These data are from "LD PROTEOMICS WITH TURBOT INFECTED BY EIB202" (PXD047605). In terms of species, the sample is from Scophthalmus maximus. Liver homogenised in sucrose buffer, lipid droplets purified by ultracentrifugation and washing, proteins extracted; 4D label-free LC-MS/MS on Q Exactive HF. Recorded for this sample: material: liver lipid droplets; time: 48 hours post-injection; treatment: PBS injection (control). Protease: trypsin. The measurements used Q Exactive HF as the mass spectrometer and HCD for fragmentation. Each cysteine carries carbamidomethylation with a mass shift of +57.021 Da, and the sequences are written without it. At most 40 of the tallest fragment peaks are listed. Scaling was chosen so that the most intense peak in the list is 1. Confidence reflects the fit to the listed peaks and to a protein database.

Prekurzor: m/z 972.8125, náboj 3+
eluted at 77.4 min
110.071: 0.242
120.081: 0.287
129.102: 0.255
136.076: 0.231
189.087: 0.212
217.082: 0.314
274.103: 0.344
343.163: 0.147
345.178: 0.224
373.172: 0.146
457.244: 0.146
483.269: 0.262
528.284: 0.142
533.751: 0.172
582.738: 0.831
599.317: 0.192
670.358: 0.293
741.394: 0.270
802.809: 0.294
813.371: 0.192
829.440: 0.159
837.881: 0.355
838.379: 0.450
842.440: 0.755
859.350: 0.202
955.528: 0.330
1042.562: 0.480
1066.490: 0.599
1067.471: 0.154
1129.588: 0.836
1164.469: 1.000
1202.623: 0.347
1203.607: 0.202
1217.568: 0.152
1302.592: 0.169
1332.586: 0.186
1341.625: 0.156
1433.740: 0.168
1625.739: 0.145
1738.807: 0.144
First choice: SEGVTAM(+15.99)FHQLDINDLSSITAAAAYFK (98%)
Elemental formula: C129H198N32O43S
Precursor error: +5.0 ppm
Share of listed intensity explained: 57%
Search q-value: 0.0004
Termini: one end was not made by the enzyme
Labelled peaks:
1129.588,y11
842.440,y8
1042.562,y10
838.379,b15²⁺ iso1
837.881,b15²⁺
274.103,b3
955.528,y9
217.082,b2
670.358,y6
120.081,immonium F
741.394,y7
129.102,y1-H2O
110.071,immonium H
136.076,immonium Y
345.178,a4
189.087,a2
599.317,y5
1332.586,b12
1217.568,b11
343.163,internal DIN
457.244,y3
373.172,b4
528.284,y4